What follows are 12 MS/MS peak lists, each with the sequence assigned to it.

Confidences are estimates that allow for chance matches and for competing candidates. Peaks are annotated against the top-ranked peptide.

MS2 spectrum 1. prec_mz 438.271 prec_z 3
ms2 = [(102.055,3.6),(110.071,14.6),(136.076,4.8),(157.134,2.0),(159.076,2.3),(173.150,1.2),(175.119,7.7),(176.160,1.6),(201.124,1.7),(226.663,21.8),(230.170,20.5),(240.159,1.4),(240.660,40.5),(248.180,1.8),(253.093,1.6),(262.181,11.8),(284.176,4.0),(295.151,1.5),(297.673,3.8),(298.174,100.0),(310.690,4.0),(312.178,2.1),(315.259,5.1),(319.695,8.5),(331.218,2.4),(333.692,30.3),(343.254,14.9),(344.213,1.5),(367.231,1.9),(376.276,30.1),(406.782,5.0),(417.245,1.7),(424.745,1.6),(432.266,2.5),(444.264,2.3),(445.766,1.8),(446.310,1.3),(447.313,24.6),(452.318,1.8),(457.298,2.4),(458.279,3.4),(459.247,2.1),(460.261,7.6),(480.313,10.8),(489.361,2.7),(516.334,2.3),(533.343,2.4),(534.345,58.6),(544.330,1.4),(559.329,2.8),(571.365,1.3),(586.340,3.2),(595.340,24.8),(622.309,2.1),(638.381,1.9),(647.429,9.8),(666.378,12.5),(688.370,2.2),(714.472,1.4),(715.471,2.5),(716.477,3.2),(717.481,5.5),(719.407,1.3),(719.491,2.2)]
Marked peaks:
376.276 y1 +K(tmt)
447.313 y2 +A
534.345 y3 +S
647.429 y4 +L
240.159 y5+++ +A
343.254 b1 +(tmt)-L
480.313 b2 +H
240.660 b2++
595.340 b3 +D
298.174 b3++
666.378 b4 +A
333.692 b4++
516.334 y3-H2O
424.745 b6-H2O++
460.261 b7-H2O++
315.259 a1
452.318 a2
638.381 a4
432.266 parent-H2O+++
159.076 internal SA
201.124 internal LS
253.093 internal HD
110.071 imm. H
230.170 whole tag
Putative peptide: (tmt)-LHDALSAK(tmt) (99%)
Backbone bonds with an ion: 7 of 7
Taxon: Rattus norvegicus

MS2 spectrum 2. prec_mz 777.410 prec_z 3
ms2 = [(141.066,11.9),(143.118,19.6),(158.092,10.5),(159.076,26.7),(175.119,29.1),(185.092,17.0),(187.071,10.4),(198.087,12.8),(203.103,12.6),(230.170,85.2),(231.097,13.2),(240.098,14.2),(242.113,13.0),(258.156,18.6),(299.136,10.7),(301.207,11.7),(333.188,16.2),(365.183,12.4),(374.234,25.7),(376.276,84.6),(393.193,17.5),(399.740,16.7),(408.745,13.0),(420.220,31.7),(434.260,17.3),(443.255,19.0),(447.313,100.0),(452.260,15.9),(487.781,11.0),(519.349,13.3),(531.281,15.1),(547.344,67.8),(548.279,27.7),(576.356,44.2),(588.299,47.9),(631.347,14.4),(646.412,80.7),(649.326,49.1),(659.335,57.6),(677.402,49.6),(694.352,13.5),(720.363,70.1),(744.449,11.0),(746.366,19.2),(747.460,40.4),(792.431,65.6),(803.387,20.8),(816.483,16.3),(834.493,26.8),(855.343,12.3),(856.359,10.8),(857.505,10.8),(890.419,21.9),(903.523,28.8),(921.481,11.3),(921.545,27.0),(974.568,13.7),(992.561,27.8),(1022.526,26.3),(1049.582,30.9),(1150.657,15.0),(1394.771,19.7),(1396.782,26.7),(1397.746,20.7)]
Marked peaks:
376.276 y1 +K(tmt)
447.313 y2 +A
576.356 y3 +E
677.402 y4 +T
792.431 y5 +D
921.481 y6 +E
1022.526 y7 +T
434.260 b2 +(tmt)-FG
547.344 b3 +I
646.412 b4 +V
747.460 b5 +T
834.493 b6 +S
992.561 b8 +SA
1049.582 b9 +G
816.483 b6-H2O
519.349 a3
141.066 internal SA-H2O
159.076 internal SA
185.092 internal TT-H2O
203.103 internal TT
231.097 internal TE
230.170 whole tag
Putative peptide: (tmt)-FGIVTSSAGTGTTEDTEAK(tmt) (99%)
Backbone bonds with an ion: 14 of 18
Taxon: Rattus norvegicus

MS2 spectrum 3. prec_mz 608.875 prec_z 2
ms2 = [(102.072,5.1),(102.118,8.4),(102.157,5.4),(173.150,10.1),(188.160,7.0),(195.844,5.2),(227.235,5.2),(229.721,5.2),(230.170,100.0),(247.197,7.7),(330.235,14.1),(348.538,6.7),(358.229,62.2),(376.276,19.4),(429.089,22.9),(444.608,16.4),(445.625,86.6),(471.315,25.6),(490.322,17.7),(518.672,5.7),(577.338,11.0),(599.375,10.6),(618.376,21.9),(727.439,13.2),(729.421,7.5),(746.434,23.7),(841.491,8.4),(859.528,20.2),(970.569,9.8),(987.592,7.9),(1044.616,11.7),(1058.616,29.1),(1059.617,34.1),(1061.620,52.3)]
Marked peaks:
376.276 y1 +K(tmt)
618.376 y3 +NQ
746.434 y4 +Q
859.528 y5 +L
358.229 b2 +(tmt)-GA
471.315 b3 +L
599.375 b4 +Q
729.421 y4-NH3
330.235 a2
230.170 whole tag
Putative peptide: (tmt)-GALQNQK(tmt) (95%)
Backbone bonds with an ion: 4 of 6
Taxon: Rattus norvegicus

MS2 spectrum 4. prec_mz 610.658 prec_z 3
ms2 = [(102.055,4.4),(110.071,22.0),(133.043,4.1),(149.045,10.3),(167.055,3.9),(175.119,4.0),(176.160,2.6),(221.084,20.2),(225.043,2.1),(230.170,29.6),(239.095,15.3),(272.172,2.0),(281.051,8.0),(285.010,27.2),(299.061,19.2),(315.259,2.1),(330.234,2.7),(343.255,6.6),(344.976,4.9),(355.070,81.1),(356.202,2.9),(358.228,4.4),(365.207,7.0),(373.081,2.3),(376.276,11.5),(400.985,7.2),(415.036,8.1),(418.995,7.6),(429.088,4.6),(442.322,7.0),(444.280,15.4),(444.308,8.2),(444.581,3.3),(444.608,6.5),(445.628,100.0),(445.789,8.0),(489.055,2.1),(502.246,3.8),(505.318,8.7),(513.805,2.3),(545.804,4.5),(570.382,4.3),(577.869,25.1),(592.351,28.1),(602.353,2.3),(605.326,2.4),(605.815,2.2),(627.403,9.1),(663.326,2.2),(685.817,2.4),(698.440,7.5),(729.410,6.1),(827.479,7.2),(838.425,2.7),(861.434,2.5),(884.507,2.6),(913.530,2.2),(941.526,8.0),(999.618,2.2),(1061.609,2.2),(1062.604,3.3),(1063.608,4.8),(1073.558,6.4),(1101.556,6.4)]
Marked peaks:
376.276 y1 +K(tmt)
505.318 y2 +E
592.351 y3 +S
729.410 y4 +H
365.207 y4++
502.246 y7++ +GGC(cam)
343.255 b1 +(tmt)-L
442.322 b2 +V
570.382 b3 +Q
627.403 b4 +G
698.440 b5 +A
827.479 b6 +E
884.507 b7 +G
941.526 b8 +G
1101.556 b9 +C(cam)
663.326 b11++ +HS
356.202 y4-H2O++
685.817 y11-H2O++
315.259 a1
913.530 a8
1073.558 a9
102.055 imm. E
110.071 imm. H
133.043 imm. C(cam)
230.170 whole tag
Putative peptide: (tmt)-LVQGAEGGC(cam)HSEK(tmt) (99%)
Backbone bonds with an ion: 12 of 12

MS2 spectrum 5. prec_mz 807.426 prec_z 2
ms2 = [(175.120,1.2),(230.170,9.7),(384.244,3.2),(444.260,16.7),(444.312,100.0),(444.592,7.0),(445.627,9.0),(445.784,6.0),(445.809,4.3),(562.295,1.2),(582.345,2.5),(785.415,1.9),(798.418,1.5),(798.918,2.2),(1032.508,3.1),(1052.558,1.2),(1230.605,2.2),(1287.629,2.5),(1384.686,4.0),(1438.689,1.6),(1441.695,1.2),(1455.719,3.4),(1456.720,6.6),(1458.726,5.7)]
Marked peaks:
175.120 y1 +R
562.295 y6
1032.508 y11
1230.605 y13 +PT
1287.629 y14 +G
384.244 b2 +(tmt)-PG
582.345 b4 +PT
1052.558 b9
798.418 parent-H2O++
798.918 parent-NH3++
230.170 whole tag
Putative peptide: (tmt)-PGPTPSATNVGSSGR (90%)
Backbone bonds with an ion: 5 of 14
Taxon: Rattus norvegicus

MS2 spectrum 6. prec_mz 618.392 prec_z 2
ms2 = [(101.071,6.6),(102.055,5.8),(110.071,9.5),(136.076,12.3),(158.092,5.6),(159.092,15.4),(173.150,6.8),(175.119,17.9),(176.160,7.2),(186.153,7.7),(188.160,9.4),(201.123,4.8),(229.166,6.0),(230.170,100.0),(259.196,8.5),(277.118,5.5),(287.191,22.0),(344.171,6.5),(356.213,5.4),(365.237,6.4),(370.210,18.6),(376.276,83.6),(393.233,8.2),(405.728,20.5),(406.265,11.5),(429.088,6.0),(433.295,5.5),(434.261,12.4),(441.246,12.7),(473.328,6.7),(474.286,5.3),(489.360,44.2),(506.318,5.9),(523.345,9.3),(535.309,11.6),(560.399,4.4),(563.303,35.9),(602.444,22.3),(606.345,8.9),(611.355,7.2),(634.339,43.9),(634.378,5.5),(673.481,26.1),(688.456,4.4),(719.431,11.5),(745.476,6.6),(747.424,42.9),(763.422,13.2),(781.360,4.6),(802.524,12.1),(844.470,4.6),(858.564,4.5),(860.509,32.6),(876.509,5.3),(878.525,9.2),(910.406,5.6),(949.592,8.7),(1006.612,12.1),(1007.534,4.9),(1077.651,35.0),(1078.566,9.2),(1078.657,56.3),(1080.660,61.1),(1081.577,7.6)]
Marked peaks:
376.276 y1 +K(tmt)
489.360 y2 +L
602.444 y3 +L
673.481 y4 +A
802.524 y5 +E
949.592 y6 +F
287.191 b1 +(tmt)-G
434.261 b2 +F
563.303 b3 +E
634.339 b4 +A
747.424 b5 +L
860.509 b6 +L
259.196 a1
406.265 a2
535.309 a3
606.345 a4
719.431 a5
277.118 internal FE
102.055 imm. E
230.170 whole tag
Putative peptide: (tmt)-GFEALLK(tmt) (99%)
Backbone bonds with an ion: 6 of 6

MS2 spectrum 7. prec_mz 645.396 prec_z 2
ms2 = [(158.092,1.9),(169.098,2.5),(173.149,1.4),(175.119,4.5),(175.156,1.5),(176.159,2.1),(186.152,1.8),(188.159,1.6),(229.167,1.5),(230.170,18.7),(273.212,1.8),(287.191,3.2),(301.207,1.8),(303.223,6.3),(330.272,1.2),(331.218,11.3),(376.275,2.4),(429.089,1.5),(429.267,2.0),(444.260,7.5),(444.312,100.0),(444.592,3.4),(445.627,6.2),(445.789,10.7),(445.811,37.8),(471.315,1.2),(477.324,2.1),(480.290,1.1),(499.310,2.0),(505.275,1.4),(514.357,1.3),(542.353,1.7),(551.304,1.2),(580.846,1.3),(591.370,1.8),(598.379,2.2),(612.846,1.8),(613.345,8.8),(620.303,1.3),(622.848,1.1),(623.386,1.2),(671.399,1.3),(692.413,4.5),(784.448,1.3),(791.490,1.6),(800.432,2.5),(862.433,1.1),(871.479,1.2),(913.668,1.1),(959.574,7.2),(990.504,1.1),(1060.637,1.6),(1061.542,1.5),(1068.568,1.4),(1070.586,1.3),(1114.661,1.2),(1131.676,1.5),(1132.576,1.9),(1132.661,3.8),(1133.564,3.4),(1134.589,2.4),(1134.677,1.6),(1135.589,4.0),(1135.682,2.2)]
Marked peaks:
376.275 y1 +K(tmt)
477.324 y2 +T
591.370 y3 +N
692.413 y4 +T
791.490 y5 +V
959.574 y7 +PA
480.290 y7++
331.218 b1 +(tmt)-T
499.310 b3 +PA
598.379 b4 +V
303.223 a1
471.315 a3
230.170 whole tag
Putative peptide: (tmt)-TPAVTNTK(tmt) (90%)
Backbone bonds with an ion: 6 of 7
Taxon: Rattus norvegicus

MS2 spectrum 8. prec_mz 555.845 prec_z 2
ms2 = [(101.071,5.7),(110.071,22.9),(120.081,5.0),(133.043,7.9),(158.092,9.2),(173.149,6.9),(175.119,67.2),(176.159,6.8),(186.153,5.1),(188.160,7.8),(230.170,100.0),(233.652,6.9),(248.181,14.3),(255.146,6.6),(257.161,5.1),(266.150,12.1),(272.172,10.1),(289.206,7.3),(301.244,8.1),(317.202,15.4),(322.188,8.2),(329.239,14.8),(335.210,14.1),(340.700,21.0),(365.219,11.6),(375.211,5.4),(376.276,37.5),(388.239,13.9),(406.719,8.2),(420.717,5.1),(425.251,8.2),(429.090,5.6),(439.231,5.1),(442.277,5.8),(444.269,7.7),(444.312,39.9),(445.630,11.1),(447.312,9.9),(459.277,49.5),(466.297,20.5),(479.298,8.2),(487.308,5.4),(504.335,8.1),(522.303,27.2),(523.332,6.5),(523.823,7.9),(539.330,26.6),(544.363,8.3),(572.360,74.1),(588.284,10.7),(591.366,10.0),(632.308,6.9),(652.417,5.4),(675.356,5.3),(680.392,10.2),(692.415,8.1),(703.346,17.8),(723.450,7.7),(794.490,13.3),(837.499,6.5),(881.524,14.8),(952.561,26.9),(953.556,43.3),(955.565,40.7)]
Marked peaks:
175.119 y1 +R
442.277 y4 +PAV
539.330 y5 +P
652.417 y6 +L
723.450 y7 +A
794.490 y8 +A
317.202 b1 +(tmt)-S
388.239 b2 +A
459.277 b3 +A
572.360 b4 +L
837.499 b7 +PPA
158.092 y1-NH3
257.161 y2-NH3
425.251 y4-NH3
522.303 y5-NH3
289.206 a1
544.363 a4
266.150 internal PPA
365.219 internal PPAV
230.170 whole tag
Putative peptide: (tmt)-SAALPPAVR (99%)
Backbone bonds with an ion: 7 of 8

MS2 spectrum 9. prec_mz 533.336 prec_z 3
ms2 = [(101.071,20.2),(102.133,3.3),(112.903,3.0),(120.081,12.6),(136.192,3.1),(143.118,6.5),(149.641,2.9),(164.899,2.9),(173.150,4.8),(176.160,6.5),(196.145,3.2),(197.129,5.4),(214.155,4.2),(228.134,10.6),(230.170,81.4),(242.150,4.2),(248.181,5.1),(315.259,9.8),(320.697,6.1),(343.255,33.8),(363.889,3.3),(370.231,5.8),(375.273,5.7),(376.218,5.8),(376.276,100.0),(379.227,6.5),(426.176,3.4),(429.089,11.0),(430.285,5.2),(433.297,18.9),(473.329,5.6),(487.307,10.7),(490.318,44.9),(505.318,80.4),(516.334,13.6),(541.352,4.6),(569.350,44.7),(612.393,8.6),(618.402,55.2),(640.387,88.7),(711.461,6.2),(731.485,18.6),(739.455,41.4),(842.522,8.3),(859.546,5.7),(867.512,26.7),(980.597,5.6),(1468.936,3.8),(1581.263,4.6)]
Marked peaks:
376.276 y1 +K(tmt)
505.318 y2 +E
618.402 y3 +I
731.485 y4 +L
859.546 y5 +Q
343.255 b1 +(tmt)-L
569.350 b3 +PE
640.387 b4 +A
739.455 b5 +V
867.512 b6 +Q
980.597 b7 +L
487.307 y2-H2O
842.522 y5-NH3
315.259 a1
541.352 a3
612.393 a4
711.461 a5
214.155 internal QL-CO
228.134 internal VQ
242.150 internal QL
101.071 imm. Q
230.170 whole tag
Putative peptide: (tmt)-LPEAVQLIEK(tmt) (99%)
Backbone bonds with an ion: 8 of 9

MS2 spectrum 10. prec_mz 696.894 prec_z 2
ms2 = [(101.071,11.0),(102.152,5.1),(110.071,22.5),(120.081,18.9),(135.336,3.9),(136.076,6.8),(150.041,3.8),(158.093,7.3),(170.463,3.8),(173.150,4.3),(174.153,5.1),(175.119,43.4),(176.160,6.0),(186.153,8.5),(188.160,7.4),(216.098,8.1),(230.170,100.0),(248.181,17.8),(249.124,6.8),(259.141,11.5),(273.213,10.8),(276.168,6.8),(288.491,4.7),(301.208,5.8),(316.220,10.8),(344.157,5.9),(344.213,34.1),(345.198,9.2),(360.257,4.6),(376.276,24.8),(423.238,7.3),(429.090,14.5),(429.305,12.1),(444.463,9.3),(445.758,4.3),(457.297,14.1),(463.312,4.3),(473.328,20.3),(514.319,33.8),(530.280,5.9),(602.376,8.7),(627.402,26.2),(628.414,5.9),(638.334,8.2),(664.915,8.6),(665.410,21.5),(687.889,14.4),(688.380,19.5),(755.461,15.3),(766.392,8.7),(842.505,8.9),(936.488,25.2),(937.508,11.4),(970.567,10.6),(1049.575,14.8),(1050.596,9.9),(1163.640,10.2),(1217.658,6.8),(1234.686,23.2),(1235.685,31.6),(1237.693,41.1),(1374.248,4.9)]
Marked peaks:
175.119 y1 +R
276.168 y2 +T
423.238 y3 +F
638.334 y5 +SQ
766.392 y6 +Q
936.488 y8 +GI
1049.575 y9 +L
344.213 b1 +(tmt)-N
457.297 b2 +L
514.319 b3 +G
627.402 b4 +I
755.461 b5 +Q
842.505 b6 +S
158.093 y1-NH3
259.141 y2-NH3
316.220 a1
429.305 a2
687.889 parent-H2O++
688.380 parent-NH3++
344.157 internal QSQ
101.071 imm. Q
120.081 imm. F
230.170 whole tag
Putative peptide: (tmt)-NLGIQSQFTR (99%)
Backbone bonds with an ion: 9 of 9
Taxon: Rattus norvegicus

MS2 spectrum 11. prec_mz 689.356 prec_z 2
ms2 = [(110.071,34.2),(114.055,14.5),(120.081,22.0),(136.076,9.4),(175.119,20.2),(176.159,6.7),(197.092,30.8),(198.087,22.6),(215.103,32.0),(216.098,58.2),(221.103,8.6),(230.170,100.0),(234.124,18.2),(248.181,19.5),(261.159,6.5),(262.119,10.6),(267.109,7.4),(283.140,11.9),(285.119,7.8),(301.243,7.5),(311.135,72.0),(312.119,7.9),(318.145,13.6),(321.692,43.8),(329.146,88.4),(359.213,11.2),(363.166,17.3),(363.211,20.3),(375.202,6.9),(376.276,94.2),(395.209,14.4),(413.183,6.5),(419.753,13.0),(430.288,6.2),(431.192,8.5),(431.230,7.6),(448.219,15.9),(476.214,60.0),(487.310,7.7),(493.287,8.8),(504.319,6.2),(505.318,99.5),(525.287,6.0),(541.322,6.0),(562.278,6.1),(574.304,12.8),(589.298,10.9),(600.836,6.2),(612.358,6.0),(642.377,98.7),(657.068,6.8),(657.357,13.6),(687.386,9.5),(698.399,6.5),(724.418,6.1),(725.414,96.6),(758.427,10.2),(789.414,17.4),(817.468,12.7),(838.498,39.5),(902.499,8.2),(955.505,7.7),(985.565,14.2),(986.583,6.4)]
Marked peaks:
376.276 y1 +K(tmt)
505.318 y2 +E
642.377 y3 +H
789.414 y4 +M(ox)
395.209 y4++
902.499 y5 +L
525.287 y6++ +F
114.055 b1 +(ac)-A
215.103 b2 +T
329.146 b3 +N
476.214 b4 +F
589.298 b5 +L
487.310 y2-H2O
725.414 y4-CH4SO
363.211 y4-CH4SO++
838.498 y5-CH4SO
985.565 y6-CH4SO
493.287 y6-CH4SO++
197.092 b2-H2O
311.135 b3-H2O
312.119 b3-NH3
448.219 a4
657.357 parent-CH4SO++
198.087 internal TN-H2O
216.098 internal TN
234.124 internal NF-CO
261.159 internal FL
262.119 internal NF
267.109 internal HE
363.166 internal TNF
375.202 internal NFL
110.071 imm. H
120.081 imm. F
230.170 whole tag
Putative peptide: (ac)-ATNFLM(ox)HEK(tmt) (99%)
Backbone bonds with an ion: 8 of 8

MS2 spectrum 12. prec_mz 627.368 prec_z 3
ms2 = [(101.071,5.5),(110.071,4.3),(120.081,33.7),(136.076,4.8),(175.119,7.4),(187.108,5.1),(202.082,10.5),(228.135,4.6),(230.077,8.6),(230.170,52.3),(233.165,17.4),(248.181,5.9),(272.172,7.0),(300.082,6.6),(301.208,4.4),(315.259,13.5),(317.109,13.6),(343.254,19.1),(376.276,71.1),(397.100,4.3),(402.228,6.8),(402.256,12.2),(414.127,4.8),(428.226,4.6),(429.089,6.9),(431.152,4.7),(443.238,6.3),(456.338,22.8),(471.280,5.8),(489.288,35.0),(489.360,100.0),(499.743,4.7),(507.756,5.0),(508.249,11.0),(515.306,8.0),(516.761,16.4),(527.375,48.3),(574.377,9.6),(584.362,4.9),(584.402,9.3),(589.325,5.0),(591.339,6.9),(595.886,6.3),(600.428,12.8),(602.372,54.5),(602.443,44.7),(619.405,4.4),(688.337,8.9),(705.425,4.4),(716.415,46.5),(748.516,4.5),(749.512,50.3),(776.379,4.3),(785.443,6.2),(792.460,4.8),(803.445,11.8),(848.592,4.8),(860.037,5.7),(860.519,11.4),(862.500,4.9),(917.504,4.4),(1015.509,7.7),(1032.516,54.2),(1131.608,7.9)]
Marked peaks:
376.276 y1 +K(tmt)
489.360 y2 +L
602.443 y3 +I
749.512 y4 +F
301.208 b1 +(tmt)-A
402.256 b2 +T
489.288 b3 +S
602.372 b4 +L
716.415 b5 +N
803.445 b6 +S
1032.516 b8 +ND
471.280 b3-H2O
584.362 b4-H2O
785.443 b6-H2O
574.377 a4
202.082 internal NS
228.135 internal LN
230.077 internal ND
317.109 internal SND
431.152 internal NSND
120.081 imm. F
230.170 whole tag
Putative peptide: (tmt)-ATSLNSNDVFILK(tmt) (99%)
Backbone bonds with an ion: 11 of 12
Taxon: Rattus norvegicus

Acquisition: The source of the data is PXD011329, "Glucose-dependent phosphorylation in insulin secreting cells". The specimen is from Rattus norvegicus. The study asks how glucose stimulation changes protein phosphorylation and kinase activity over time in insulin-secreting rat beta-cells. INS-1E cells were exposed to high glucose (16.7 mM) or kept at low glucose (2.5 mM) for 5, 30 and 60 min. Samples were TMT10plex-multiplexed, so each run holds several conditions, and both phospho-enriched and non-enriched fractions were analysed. Proteolytic enzyme: trypsin. The data come from LTQ Orbitrap Elite.